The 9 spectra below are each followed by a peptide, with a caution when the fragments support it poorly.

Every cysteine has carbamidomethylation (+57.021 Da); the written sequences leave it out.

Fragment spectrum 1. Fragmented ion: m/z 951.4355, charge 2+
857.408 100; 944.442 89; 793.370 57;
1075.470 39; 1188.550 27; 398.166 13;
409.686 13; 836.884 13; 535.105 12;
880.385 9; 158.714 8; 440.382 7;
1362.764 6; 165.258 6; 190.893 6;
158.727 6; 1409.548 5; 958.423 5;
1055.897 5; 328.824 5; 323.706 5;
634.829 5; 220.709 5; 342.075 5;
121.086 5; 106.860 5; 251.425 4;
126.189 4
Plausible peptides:
- AASSPDGQLMSPGENGEVR 90%
Peak assignments:
int PDGQ: 398.166
y15 2+: 793.370
y16 2+: 836.884
y8: 857.408
y17 2+: 880.385
y9: 944.442
b10: 958.423
y10: 1075.470
y11: 1188.550

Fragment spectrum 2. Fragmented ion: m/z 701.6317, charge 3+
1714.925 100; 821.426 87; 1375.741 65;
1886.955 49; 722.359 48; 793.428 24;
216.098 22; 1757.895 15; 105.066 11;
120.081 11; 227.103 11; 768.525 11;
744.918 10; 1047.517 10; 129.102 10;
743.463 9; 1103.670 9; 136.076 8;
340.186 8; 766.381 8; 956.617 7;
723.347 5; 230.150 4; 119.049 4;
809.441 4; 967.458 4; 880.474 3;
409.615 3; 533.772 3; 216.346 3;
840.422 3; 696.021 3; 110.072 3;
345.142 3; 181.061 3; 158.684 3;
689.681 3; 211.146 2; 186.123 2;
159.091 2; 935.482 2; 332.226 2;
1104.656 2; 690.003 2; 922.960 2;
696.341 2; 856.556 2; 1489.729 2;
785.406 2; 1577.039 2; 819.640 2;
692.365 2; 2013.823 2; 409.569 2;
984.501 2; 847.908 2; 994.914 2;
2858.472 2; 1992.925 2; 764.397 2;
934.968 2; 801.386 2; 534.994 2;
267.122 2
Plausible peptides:
- SGRCPGNSFSCGNSQCVTK 60%
- other 40%
Peak assignments:
F immonium: 120.081
y1-H2O: 129.102
y2-H2O: 230.150
y6: 722.359

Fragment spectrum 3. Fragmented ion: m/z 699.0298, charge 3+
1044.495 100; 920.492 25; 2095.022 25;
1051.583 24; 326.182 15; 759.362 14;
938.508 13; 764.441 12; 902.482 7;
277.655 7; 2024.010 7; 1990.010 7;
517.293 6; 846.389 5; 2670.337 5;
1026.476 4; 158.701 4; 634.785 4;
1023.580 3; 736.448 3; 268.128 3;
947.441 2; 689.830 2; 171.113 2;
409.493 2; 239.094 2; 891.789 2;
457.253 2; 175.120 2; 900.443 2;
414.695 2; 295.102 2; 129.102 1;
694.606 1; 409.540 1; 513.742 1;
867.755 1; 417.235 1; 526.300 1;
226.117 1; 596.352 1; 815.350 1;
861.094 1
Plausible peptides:
- RAQTPPISSLPTSPSDEVGR 99%
Peak assignments:
y1: 175.120
b5 2+: 277.655
b6 2+: 326.182
y8-H2O 2+: 414.695
b8-H2O 2+: 417.235
b4: 457.253
y10-H2O 2+: 513.742
b10-H2O 2+: 517.293
b10 2+: 526.300
a7: 736.448
y7: 759.362
b7: 764.441
y8: 846.389
b9-H2O: 920.492
b9: 938.508
y9: 947.441
y10-H2O: 1026.476
y10: 1044.495
b10: 1051.583

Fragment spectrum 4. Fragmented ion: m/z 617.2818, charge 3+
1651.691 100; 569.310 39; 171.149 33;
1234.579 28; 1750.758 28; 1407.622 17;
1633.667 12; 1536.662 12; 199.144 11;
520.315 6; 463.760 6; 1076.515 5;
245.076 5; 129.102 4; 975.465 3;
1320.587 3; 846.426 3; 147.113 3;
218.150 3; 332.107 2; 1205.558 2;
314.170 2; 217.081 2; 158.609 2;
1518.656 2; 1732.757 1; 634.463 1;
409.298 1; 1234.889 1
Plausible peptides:
- VVDESDETENQEEKAK 99%
Peak assignments:
y1-H2O: 129.102
y1: 147.113
a2: 171.149
b2: 199.144
int ES: 217.081
y2: 218.150
int DE: 245.076
b3: 314.170
int DES: 332.107
y7: 846.426
y8: 975.465
y9: 1076.515
y10: 1205.558
y11: 1320.587
y12: 1407.622
y13-H2O: 1518.656
y13: 1536.662
y14-H2O: 1633.667
y14: 1651.691
y15-H2O: 1732.757
y15: 1750.758

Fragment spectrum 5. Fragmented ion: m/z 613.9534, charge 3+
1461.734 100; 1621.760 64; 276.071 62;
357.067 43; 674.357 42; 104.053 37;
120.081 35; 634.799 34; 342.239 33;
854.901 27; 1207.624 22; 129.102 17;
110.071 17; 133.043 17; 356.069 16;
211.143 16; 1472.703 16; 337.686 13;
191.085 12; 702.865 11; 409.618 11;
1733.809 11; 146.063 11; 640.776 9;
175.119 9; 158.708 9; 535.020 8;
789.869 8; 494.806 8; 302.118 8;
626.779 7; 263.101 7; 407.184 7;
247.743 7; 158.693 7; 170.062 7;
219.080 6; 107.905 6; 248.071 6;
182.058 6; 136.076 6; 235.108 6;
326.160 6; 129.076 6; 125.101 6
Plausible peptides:
- MSCGGGRPFCPPGHPLL 90%
Peak assignments:
M immonium: 104.053
H immonium: 110.071
F immonium: 120.081
C(cam) immonium: 133.043
a2: 191.085
int PL: 211.143
b2: 219.080
int SC: 248.071
y3: 342.239
y12 2+: 674.357
y13 2+: 702.865
y16 2+: 854.901
y14: 1461.734
y15: 1621.760

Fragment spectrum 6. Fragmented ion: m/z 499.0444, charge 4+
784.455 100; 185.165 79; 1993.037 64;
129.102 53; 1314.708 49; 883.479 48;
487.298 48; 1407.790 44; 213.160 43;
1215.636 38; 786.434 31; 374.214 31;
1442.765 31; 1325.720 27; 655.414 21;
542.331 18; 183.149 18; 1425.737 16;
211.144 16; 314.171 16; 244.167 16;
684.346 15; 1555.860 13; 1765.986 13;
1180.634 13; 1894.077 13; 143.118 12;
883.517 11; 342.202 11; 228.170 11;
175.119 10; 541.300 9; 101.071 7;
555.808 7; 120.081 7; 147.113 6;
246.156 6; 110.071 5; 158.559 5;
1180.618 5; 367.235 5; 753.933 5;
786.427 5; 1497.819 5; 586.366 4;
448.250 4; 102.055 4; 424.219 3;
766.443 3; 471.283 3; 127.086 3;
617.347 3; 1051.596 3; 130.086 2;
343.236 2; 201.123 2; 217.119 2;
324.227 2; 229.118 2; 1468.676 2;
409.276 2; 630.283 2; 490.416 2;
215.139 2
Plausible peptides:
- VKPLLQVTRQDEVLQAR 99%
Peak assignments:
Q immonium: 101.071
E immonium: 102.055
y1: 175.119
b2-NH3: 211.144
b2: 228.170
y2: 246.156
int PLL: 324.227
int EVL: 342.202
y3: 374.214
y4: 487.298
y5: 586.366
b13 2+: 753.933
y10: 1215.636
y11: 1314.708
b12: 1407.790
y12-NH3: 1425.737
y12: 1442.765
y13: 1555.860
y15: 1765.986
y16: 1894.077

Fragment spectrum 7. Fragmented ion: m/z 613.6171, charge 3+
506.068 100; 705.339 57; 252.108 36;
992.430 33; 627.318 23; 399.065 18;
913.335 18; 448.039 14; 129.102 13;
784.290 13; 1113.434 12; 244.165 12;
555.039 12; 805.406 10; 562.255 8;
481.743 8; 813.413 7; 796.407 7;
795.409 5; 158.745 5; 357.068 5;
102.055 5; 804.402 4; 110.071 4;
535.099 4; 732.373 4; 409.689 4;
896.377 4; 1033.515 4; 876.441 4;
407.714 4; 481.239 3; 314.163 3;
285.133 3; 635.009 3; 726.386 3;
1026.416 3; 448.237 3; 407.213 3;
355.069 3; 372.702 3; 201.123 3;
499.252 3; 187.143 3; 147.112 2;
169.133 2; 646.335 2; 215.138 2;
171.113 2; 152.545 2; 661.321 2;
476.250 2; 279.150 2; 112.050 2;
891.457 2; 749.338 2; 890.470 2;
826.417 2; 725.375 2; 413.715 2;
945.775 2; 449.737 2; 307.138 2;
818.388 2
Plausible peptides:
- VRENQVSIECDTTCK 99%
Peak assignments:
E immonium: 102.055
y1-H2O: 129.102
y1: 147.112
y2: 307.138
b5 2+: 314.163
b7 2+: 407.213
b5: 627.318
b6: 726.386
y6: 784.290
b7-H2O: 795.409
b7: 813.413
y7: 913.335
y8: 1026.416

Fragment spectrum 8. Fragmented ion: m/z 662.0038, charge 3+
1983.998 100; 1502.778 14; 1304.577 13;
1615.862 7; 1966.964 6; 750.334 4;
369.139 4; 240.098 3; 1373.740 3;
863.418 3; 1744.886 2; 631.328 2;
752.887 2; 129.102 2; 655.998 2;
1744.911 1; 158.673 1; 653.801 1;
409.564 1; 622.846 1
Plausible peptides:
- (pyro)-QQEIEEKLIEEETARR 90%
Peak assignments:
b2: 240.098
b3: 369.139
y10 2+: 622.846
p-H2O 3+: 655.998
y11: 1373.740
y12: 1502.778
y13: 1615.862
y14: 1744.911
p: 1983.998

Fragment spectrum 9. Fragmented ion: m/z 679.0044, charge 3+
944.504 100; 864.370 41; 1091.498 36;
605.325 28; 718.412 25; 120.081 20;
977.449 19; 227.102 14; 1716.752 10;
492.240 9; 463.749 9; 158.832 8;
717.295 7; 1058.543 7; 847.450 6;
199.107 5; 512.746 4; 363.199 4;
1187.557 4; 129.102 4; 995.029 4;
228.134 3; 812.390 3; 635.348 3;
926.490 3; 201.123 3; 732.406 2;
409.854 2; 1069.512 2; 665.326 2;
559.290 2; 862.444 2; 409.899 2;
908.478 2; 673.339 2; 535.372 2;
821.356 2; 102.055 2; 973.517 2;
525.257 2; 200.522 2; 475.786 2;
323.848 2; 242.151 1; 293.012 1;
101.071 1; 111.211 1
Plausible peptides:
- KGEESEGFLNPELLETSR 99%
Peak assignments:
E immonium: 102.055
F immonium: 120.081
int PE-CO: 199.107
int PE: 227.102
int LN: 228.134
y3: 363.199
y8-H2O 2+: 463.749
y4: 492.240
y5: 605.325
b7: 717.295
y6: 718.412
y7: 847.450
b8: 864.370
y8-H2O: 926.490
y8: 944.504
b9: 977.449
y9: 1058.543
b10: 1091.498

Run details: Organism: Homo sapiens. The digestion used trypsin. Spectra were acquired on Q Exactive Plus. Where isotope peaks gave a fragment's charge, it was converted to its singly charged m/z.